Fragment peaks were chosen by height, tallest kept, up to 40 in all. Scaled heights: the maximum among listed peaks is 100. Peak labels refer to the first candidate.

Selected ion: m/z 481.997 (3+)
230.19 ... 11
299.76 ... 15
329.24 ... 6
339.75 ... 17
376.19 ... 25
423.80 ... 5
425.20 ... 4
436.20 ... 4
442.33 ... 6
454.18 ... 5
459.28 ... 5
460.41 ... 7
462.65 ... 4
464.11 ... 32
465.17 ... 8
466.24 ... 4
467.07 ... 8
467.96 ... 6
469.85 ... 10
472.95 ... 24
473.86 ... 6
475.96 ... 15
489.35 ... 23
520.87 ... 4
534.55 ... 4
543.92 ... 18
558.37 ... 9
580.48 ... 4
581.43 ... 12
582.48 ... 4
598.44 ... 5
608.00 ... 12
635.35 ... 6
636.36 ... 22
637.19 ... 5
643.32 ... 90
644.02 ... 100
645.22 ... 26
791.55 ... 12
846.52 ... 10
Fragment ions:
376.19,y1
489.35,y2
636.36,y3
846.52,y5
423.80,y5++
558.37,y7++
329.24,b1
442.33,b2
598.44,b3
299.76,b3++
580.48,b3-H2O
581.43,b3-NH3
791.55,b5-NH3
475.96,precursor-H2O+++
582.48,b3-NH3 isotope
637.19,y3 isotope
Sequence: (tmt)-VIRPIFLK(tmt), low; alternatively (tmt)-VIRPLFLK(tmt), low
Neutral mass: 1442.969 Da

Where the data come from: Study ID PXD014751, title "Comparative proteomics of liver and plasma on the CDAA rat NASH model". Sample source (organism): Rattus norvegicus. Recorded for this sample: strain: Han Wistar (RjHan:WI); time: 12 weeks on diet; diet: CDAA and CSAA animals mixed in one TMT plex. Enzyme: trypsin. Acquired on Orbitrap Fusion Lumos with CID. Low-resolution MS/MS; allow 0.5 m/z on fragment masses.